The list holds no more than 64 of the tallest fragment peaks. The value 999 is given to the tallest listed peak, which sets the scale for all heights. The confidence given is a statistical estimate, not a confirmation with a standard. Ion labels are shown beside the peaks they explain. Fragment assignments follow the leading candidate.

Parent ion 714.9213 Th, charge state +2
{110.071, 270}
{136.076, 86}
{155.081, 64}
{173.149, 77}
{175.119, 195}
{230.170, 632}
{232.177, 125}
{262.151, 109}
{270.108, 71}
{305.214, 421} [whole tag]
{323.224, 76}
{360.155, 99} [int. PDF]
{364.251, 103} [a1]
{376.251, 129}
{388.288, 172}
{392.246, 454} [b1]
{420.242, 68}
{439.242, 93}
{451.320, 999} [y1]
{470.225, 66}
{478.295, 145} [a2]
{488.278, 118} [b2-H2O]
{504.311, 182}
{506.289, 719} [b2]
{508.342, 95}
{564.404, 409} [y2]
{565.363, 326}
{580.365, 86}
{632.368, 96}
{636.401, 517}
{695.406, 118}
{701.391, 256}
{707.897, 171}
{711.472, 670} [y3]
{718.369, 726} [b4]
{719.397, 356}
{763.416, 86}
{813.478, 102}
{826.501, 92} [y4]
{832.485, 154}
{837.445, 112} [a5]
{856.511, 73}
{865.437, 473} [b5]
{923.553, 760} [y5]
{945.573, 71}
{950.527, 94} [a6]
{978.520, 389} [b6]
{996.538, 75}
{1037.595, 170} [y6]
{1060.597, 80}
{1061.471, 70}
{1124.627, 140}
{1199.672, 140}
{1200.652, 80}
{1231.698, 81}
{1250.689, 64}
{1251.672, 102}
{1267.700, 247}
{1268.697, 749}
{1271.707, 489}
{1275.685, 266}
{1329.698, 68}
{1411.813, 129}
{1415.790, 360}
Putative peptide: (+304.21)-SNPDFLK(+304.21)
Certainty: 0.99
Other possibilities: none in contention
PTMs: a TMTpro tag on the N-terminus and a TMTpro tag on K7; Monoisotopic mass: 1427.8270 Da; Intensity explained: 46%; Bond coverage: 6 of 6; Taxon: Mus musculus

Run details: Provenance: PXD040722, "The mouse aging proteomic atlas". The sample originates from Mus musculus. Sample conditions: strain: C57BL/6J; genotype: wild type; mixed in run: ages 6, 15, 24 and 30 months. Digestion enzyme: trypsin. The data come from Orbitrap Fusion Lumos.